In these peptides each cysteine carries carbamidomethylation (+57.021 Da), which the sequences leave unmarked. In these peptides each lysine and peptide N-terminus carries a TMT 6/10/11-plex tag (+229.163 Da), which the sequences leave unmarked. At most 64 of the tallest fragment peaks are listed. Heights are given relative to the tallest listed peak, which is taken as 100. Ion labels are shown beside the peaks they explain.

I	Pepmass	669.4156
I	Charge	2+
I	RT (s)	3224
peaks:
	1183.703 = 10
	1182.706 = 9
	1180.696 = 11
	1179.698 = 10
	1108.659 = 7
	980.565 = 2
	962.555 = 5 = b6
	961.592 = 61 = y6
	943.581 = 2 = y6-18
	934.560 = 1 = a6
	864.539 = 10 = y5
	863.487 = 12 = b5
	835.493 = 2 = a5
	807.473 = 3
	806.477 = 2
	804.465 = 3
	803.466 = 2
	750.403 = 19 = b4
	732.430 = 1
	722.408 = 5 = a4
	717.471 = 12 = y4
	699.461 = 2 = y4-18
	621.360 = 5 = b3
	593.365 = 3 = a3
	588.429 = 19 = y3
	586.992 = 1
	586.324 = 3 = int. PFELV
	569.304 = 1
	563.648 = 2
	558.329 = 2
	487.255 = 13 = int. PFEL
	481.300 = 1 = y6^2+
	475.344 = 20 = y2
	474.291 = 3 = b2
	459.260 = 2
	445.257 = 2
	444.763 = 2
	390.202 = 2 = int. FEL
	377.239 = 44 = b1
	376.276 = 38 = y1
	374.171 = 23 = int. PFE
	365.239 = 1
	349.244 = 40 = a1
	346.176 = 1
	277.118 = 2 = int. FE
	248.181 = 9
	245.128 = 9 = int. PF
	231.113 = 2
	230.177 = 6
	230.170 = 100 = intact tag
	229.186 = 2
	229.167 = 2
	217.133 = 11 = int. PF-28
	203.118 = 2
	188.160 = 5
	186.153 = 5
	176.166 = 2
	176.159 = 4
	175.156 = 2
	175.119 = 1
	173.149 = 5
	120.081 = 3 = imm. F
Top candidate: FPFELVK [50%] or FPFEIVK [50%]
The I/L forms fit the peaks equally well.
Neutral mass: 1336.817 Da

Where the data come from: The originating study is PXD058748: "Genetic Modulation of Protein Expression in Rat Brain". The sample was taken from Rattus norvegicus. Sample details: material: whole brain. Proteolysis: trypsin. Instrument used: Orbitrap Fusion. Fragmentation used: HCD.